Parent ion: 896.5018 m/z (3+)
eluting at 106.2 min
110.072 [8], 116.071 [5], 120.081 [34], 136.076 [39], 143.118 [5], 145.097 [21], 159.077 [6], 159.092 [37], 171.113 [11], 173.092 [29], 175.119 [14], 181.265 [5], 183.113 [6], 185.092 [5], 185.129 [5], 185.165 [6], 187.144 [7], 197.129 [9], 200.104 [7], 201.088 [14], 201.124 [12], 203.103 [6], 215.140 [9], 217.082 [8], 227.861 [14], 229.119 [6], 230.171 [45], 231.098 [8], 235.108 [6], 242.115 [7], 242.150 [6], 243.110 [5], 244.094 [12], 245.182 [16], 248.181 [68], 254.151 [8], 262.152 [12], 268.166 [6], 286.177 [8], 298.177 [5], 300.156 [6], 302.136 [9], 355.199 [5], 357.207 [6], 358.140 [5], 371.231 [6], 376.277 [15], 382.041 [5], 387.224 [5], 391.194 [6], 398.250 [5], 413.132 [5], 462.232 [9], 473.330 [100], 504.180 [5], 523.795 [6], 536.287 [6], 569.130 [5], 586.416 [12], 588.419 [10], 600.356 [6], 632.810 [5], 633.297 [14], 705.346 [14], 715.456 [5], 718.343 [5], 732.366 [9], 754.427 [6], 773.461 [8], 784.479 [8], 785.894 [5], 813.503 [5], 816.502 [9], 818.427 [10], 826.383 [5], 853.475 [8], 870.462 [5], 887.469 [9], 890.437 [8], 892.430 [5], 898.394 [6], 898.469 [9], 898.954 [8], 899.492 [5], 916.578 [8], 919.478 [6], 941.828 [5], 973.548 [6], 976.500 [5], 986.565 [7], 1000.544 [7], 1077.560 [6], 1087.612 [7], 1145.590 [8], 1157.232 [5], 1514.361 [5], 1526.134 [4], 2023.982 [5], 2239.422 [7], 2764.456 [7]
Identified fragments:
y1: 376.277
y2: 473.330
y3: 586.416
y4: 715.456
y5: 816.502
b2: 173.092
b3: 286.177
b4: 387.224
b3-H2O: 268.166
a2: 145.097
internal-EAV: 300.156
internal-TAE: 302.136
internal-VASL: 371.231
tag ion: 230.171
Proposed sequence: TAITDASGVASLLTTAEAVVTEIPK(+229.16), probable, 90%
Modifications: a TMT 6/10/11-plex tag on K25 | Elemental formula: C115[13C]4H204N27[15N]O41 | Monoisotopic mass: 2686.4843 Da | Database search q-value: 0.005 | Protein match: Heat shock protein 60A (Hsp60A, O02649) | Residues: 523-547 | Residues the ladder does not order: T1-A2, D5-V20

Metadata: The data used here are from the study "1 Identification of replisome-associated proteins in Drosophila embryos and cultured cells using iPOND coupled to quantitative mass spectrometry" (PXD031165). The sample originates from Drosophila melanogaster. The sample: extract: iPOND streptavidin pull-down of EdU-labelled nascent chromatin; multiplexed conditions: EdU pulse and thymidine chase replicates. For digestion, trypsin was used. Fragmentation used: HCD.